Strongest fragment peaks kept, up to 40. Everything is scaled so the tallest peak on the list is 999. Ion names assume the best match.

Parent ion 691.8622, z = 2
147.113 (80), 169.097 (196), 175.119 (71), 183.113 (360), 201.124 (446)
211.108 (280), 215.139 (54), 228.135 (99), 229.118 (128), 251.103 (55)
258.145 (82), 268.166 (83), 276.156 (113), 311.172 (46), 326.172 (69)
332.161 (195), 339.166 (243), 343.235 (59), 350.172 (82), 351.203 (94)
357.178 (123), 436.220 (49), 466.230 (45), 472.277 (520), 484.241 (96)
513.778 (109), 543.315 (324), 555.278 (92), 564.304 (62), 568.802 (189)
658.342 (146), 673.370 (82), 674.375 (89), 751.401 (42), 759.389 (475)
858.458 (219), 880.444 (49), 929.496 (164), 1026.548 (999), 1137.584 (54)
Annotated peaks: y1+ +K (147.113) | y2+ +E (276.156) | y4+ +PV (472.277) | y5+ +A (543.315) | y6+ +D (658.342) | y7+ +T (759.389) | y8+ +V (858.458) | y9+ +A (929.496) | y10+ +P (1026.548) | y10++ (513.778) | b2+ +EV (229.118) | b3+ +Q (357.178) | y2-H2O+ (258.145) | y11-NH3+ (1137.584) | y11-H2O++ (568.802) | b2-H2O+ (211.108) | b3-H2O+ (339.166) | b4-H2O+ (436.220) | a2+ (201.124) | PA internal (169.097) | VQ internal (228.135) | PAV internal (268.166) | PVE internal (326.172) | PAVTD internal (484.241) | PAVTDA internal (555.278)
Peptide: EVQPAVTDAPVEK [secure]
Modified residues: none
Elemental formula: C60H99N15O22
Calculated monoisotopic mass: 1381.7089 Da
Precursor error: +0.7 ppm
Intensity explained: 80%
Backbone bonds with an ion: 10 of 12
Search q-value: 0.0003
Residues whose order the peaks leave open: E1-V2, P10-V11

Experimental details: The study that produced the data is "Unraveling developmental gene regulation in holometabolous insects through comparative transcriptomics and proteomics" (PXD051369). The sample was taken from Bombyx mori. Sample details: material: whole animal; time: egg, freshly laid (white); stage: egg. The enzyme used for digestion was trypsin. Which instrument and fragmentation? Orbitrap Exploris 480 and HCD.